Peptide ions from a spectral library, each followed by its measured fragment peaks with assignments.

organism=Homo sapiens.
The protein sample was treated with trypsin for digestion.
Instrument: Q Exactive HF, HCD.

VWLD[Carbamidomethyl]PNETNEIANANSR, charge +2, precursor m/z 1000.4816
159.092 5 immonium W
175.119 4 y1
183.113 6
187.086 9
197.129 2
212.103 4 int(PN)
232.140 3
234.123 2
258.161 21 a2
262.149 3 y2
270.108 2 int(D[Carbamidomethyl]P)
272.124 2
272.175 4 int(WL-CO)
286.158 49 b2
300.171 4 int(WL)
310.213 2
319.141 4
341.145 6 int(PNE)
376.194 5 y3
399.239 11 b3
442.194 2 int(PNET)
447.229 7 y4
458.203 3
472.220 12 int(WLD[Carbamidomethyl])
513.193 2 int(D[Carbamidomethyl]PNE)
543.293 2 a4
561.274 11 y5
571.288 9 b4
632.311 28 y6
644.563 2
663.975 2
668.250 2
685.280 2 int(PNETNE)
685.433 2
706.830 4 y13-NH3 2+
707.324 4
713.513 4
715.335 15 y13 2+
745.396 17 y7
761.519 3
801.363 3 y14 2+
869.077 3
874.442 10 y8
986.506 4
988.481 19 y9
991.491 2
1018.951 4
1062.030 2
1089.527 23 y10
1112.535 3
1113.051 4
1191.095 2
1200.561 3 y11-H2O
1218.563 13 y11
1315.589 2 y12-NH3
1332.621 8 y12
1411.625 3
1412.644 12 y13-NH3
1429.667 100 y13
1584.692 3 y14-NH3
1585.690 3 y14-NH3 isotope
1601.713 32 y14
1603.698 6
1714.794 17 y15
Reliability: 0.90